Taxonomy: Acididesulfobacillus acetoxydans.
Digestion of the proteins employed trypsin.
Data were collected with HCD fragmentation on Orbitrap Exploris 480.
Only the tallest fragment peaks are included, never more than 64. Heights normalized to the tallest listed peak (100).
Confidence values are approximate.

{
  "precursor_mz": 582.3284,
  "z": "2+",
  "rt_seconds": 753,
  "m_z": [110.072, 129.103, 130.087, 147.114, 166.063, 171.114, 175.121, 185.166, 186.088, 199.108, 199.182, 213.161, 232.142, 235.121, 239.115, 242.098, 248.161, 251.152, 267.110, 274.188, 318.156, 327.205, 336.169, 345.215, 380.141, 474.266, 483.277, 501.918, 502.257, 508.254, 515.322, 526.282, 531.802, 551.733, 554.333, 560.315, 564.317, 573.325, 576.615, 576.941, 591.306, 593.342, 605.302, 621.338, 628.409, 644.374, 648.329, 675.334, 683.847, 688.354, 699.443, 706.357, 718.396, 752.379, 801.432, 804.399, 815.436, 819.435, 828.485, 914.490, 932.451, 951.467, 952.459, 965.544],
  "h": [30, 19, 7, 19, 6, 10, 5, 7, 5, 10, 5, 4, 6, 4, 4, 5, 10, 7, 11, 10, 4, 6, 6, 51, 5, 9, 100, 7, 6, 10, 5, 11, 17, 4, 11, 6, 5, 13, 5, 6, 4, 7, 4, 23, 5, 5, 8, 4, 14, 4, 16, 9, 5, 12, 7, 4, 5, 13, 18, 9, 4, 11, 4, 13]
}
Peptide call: TPHEALGIPTK
Probability correct: 0.99
Mods: none
Theoretical neutral mass: 1162.6346 Da
Error: +6.5 ppm
Matched intensity: 61%
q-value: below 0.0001
From protein: Glutamate mutase epsilon subunit (glmE, A0A8S0VVH7)
Organism: Acididesulfobacillus acetoxydans
Measured neutral mass: 1162.642 Da
Residues the ladder does not order: none
Fragment assignments: 110.072 imm(H) | 129.103 y1-H2O | 130.087 y1-NH3 | 147.114 y1 | 171.114 a2 | 199.108 b2 | 235.121 int. PH | 239.115 int. HE-CO | 248.161 y2 | 267.110 int. HE | 318.156 b3-H2O | 327.205 y3-H2O | 336.169 b3 | 345.215 y3 | 474.266 y9-H2O^2 | 483.277 y9^2 | 515.322 y5 | 531.802 y10^2 | 573.325 precursor-H2O^2 | 628.409 y6 | 699.443 y7 | 706.357 b7 | 801.432 b8-H2O | 819.435 b8 | 828.485 y8 | 965.544 y9